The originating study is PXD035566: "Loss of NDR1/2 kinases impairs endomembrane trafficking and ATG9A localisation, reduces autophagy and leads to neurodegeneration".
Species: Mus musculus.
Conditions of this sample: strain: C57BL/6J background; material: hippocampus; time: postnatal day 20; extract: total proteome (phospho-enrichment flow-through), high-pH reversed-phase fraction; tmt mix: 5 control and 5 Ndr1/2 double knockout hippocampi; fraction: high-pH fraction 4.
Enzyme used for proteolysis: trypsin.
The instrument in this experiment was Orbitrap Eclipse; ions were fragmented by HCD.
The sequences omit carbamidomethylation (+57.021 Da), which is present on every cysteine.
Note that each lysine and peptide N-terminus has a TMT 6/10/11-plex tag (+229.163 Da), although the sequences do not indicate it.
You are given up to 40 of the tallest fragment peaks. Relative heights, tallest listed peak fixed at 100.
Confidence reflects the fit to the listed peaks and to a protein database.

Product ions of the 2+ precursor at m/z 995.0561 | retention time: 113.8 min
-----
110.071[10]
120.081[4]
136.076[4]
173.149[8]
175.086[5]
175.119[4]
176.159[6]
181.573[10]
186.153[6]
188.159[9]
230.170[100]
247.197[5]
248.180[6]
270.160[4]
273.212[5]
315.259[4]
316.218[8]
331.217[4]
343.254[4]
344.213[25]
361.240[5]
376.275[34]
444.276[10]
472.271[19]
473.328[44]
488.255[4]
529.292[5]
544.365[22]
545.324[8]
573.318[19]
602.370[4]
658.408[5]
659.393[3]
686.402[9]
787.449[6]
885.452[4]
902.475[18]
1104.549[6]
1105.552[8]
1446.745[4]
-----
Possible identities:
#1 NQTLTDW[+15.9949]LLDAPK (good, 90%)
Modified residues: oxidation on W7 | Molecular formula: C84[13C]8H147N19[15N]2O27 | Error: -0.4 ppm | Bonds covered: 11 of 12 | Protein: Synaptojanin-1 (Synj1, Q8CHC4) | Position in protein: 555-567 | Order not shown by the fragments: none
Marked peaks:
376.275 y1
473.328 y2
544.365 y3
659.393 y4
344.213 b1
472.271 b2
573.318 b3
686.402 b4
787.449 b5
902.475 b6
1104.549 b7
885.452 b6-NH3
316.218 a1
444.276 a2
545.324 a3
658.408 a4
230.170 intact tag
1105.552 b7 13C